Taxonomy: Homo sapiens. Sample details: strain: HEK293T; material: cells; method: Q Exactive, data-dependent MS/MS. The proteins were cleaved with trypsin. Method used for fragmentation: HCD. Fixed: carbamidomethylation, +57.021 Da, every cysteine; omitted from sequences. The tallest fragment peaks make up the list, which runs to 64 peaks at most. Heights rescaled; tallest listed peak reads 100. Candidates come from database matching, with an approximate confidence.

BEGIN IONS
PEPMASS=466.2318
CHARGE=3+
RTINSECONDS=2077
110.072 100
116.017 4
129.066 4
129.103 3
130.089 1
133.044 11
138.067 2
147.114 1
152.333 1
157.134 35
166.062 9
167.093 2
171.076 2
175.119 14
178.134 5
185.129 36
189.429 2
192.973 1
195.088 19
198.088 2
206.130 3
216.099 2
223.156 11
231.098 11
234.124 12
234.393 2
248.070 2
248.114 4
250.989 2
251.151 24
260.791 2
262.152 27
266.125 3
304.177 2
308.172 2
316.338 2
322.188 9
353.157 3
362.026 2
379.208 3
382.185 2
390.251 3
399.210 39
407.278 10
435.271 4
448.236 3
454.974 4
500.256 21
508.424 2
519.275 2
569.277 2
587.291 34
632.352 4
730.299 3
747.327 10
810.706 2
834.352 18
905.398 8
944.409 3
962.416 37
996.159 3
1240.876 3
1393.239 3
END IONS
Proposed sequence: LALHGASCSTHSR
Conf.: almost certain, 98%
Also possible: nothing close
Modifications: only the fixed ones; Elemental formula: C56H93N21O19S; Calculated monoisotopic mass: 1395.6677 Da; Cleavages seen: 10 of 12; Observed mass: 1395.674 Da; Stretches of unproven order: L1-A2, L3-H4
What each peak is: 110.072 (Imm-H); 399.210 (y3); 962.416 (y9); 185.129 (b2); 157.134 (a2); 587.291 (y5); 262.152 (y2); 251.151 (int. LH); 500.256 (y4); 195.088 (int. HG); 834.352 (y7); 175.119 (y1); 133.044 (Imm-C(cam)); 223.156 (int. LH-CO); 407.278 (a4); 747.327 (y6); 322.188 (int. ALH); 905.398 (y8); 632.352 (b7-H2O); 129.066 (int. GA); 435.271 (b4); 944.409 (y9-H2O); 730.299 (y6-NH3); 379.208 (int. ALHG); 266.125 (int. HGA); 353.157 (int. HGAS); 216.099 (int. GAS); 569.277 (y5-H2O); 382.185 (y3-NH3); 248.070 (int. SC); 167.093 (int. HG-CO); 198.088 (int. GAS-H2O); 308.172 (int. LHG)